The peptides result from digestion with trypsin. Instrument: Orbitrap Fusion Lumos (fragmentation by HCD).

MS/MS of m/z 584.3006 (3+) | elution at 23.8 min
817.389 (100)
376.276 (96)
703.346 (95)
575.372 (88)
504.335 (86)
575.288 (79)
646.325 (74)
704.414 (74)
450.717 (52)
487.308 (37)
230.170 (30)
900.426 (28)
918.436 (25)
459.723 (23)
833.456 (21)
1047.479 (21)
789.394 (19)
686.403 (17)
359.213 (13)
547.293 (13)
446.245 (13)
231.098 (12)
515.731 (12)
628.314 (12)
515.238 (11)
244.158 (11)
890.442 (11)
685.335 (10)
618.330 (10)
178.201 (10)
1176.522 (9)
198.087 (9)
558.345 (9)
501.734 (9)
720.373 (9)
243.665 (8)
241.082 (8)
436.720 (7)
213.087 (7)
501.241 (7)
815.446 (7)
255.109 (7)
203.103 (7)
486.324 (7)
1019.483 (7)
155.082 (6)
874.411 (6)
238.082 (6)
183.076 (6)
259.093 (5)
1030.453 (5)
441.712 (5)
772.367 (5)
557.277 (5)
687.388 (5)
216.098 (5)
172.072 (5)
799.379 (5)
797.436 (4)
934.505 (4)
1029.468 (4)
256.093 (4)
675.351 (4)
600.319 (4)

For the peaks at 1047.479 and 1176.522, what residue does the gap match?
The gap is 129.043, which matches glutamate (E), residue mass 129.043.

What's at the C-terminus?
K, that is, lysine.

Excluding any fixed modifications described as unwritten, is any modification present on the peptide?
Yes. To report: a TMT 6/10/11-plex tag on the N-terminus and a TMT 6/10/11-plex tag on K12.

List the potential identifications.
[TMT6plex]-ESEAGNTEEAQK[TMT6plex]
Reliability: secure
Other contenders: none found

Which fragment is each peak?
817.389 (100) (b6)
376.276 (96) (y1)
703.346 (95) (b5)
575.372 (88) (y3)
504.335 (86) (y2)
575.288 (79) (b3)
646.325 (74) (b4)
704.414 (74) (y4)
450.717 (52) (?)
487.308 (37) (y2-NH3)
230.170 (30) (intact tag)
900.426 (28) (b7-H2O)
918.436 (25) (b7)
459.723 (23) (?)
833.456 (21) (y5)
1047.479 (21) (b8)
789.394 (19) (a6)
686.403 (17) (y4-H2O)
359.213 (13) (b1)
547.293 (13) (a3)
446.245 (13) (b2)
231.098 (12) (int. TE)
515.731 (12) (?)
628.314 (12) (b4-H2O)
515.238 (11) (?)
244.158 (11) (y2-NH3++)
890.442 (11) (a7)
685.335 (10) (b5-H2O)
618.330 (10) (a4)
178.201 (10) (?)
1176.522 (9) (b9)
198.087 (9) (int. NT-H2O)
558.345 (9) (y3-NH3)
501.734 (9) (?)
720.373 (9) (?)
243.665 (8) (?)
241.082 (8) (int. EE-H2O)
436.720 (7) (?)
213.087 (7) (int. TE-H2O)
501.241 (7) (?)
815.446 (7) (y5-H2O)
255.109 (7) (?)
203.103 (7) (int. TE-CO)
486.324 (7) (y2-H2O)
1019.483 (7) (a8)
155.082 (6) (?)
874.411 (6) (?)
238.082 (6) (?)
183.076 (6) (?)
259.093 (5) (int. EE)
1030.453 (5) (b8-NH3)
441.712 (5) (?)
772.367 (5) (?)
557.277 (5) (b3-H2O)
687.388 (5) (y4-NH3)
216.098 (5) (int. NT)
172.072 (5) (int. GN)
799.379 (5) (b6-H2O)
797.436 (4) (?)
934.505 (4) (y6)
1029.468 (4) (b8-H2O)
256.093 (4) (?)
675.351 (4) (a5)
600.319 (4) (?)

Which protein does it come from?
Protein FAM114A2 (Fam114a2, Q8VE88), residues 353 to 364.

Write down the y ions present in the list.
y1, y2, y3, y4, y5 and y6.